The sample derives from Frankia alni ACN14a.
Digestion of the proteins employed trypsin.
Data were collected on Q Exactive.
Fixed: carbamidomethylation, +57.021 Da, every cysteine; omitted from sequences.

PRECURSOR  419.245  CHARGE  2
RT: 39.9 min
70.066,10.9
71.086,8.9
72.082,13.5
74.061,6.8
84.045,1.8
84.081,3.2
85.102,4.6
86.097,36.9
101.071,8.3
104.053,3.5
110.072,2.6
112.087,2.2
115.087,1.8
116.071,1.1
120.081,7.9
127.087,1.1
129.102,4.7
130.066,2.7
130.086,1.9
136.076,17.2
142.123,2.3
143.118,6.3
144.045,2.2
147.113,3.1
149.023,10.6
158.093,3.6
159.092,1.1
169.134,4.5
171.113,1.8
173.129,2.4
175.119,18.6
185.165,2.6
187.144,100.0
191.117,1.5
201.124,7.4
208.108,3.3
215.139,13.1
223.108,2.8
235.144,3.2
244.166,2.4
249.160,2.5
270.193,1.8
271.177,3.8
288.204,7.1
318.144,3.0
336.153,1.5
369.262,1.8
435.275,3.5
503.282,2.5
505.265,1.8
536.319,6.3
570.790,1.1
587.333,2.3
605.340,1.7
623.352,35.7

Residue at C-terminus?
R = arginine.

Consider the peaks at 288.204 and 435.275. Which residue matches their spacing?
The gap amounts to 147.071; the matching residue is phenylalanine (F) at residue mass 147.068.

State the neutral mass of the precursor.
Taking the proton mass 1.00728 off the m/z and then multiplying by 2 gives 836.475 Da.

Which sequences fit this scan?
TLSTFLR (0.99)

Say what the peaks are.
175.119 → y1
288.204 → y2
435.275 → y3
536.319 → y4
623.352 → y5
215.139 → b2
158.093 → y1-NH3
270.193 → y2-H2O
271.177 → y2-NH3
605.340 → y5-H2O
74.061 → a1
187.144 → a2
173.129 → internal-LS-CO
201.124 → internal-LS
86.097 → imm(L/I)
112.087 → imm(R-NH3)
120.081 → imm(F)